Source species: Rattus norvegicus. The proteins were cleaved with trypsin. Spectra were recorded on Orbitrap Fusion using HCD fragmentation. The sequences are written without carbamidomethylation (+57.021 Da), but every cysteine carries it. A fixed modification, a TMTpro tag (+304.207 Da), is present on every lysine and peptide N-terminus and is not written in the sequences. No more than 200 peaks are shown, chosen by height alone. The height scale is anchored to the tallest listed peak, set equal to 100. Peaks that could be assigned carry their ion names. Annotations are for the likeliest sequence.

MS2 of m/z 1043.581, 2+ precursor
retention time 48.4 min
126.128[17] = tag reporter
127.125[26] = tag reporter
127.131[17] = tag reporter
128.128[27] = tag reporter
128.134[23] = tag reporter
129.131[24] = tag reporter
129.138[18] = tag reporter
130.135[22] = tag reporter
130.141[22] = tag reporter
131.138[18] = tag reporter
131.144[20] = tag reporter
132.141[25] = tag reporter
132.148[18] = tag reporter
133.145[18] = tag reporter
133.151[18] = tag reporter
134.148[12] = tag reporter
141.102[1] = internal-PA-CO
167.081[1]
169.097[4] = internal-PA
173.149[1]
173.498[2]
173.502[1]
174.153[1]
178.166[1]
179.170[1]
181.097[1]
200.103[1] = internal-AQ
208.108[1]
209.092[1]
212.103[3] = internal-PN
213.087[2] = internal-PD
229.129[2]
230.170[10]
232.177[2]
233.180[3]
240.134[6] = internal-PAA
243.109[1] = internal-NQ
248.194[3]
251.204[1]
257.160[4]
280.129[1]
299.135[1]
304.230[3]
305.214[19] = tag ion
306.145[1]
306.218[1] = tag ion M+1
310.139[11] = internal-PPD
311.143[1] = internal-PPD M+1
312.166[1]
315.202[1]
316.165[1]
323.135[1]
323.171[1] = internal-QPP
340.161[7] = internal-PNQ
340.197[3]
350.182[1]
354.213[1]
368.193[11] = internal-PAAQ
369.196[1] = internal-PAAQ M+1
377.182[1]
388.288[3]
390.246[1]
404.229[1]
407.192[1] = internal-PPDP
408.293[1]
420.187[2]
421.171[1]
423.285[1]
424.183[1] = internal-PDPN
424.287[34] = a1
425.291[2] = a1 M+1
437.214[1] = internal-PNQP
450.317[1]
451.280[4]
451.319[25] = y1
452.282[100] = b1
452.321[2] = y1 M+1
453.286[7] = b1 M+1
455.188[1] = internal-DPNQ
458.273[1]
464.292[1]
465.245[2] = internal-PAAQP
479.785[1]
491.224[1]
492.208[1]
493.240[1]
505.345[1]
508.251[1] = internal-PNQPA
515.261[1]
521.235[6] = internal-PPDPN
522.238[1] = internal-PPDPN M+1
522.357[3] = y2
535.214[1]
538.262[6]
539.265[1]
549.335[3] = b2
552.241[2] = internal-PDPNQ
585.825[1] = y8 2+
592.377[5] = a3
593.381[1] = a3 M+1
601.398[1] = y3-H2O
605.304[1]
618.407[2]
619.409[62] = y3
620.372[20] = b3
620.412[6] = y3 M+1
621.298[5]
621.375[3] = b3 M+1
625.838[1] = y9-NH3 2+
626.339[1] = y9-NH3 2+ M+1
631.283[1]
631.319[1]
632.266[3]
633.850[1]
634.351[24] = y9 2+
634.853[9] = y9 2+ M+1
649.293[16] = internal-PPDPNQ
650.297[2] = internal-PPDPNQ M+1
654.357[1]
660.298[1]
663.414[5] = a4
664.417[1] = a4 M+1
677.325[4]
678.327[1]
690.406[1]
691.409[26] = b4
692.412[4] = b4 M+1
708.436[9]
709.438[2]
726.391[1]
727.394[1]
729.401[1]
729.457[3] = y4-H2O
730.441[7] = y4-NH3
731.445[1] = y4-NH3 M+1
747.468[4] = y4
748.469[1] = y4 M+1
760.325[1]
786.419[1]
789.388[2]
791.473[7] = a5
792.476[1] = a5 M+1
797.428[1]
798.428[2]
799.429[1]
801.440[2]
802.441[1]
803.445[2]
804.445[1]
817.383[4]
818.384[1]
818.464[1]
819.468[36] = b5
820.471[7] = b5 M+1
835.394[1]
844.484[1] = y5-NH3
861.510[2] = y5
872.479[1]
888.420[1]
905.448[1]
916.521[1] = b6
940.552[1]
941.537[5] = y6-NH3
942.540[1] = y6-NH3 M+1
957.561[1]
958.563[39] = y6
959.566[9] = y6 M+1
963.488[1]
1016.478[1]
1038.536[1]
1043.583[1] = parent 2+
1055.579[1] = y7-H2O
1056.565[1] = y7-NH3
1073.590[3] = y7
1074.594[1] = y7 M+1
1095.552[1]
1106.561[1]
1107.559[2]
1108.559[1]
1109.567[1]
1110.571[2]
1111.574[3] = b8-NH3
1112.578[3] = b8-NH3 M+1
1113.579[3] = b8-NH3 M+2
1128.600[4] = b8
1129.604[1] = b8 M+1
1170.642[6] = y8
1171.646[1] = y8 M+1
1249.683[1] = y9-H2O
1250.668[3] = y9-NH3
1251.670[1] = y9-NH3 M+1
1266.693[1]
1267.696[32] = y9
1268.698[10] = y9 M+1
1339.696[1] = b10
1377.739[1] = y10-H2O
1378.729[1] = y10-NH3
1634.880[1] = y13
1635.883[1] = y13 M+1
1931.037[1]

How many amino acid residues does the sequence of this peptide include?
14 amino acid residues.

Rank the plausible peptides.
1. FPAAQPPDPNQPAK | firm

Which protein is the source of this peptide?
Dematin actin binding protein (Dmtn, A0A8I6AT61), residues 173 to 186; the same sequence is also encoded elsewhere (other genes: 1).

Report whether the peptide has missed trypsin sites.
No site was missed.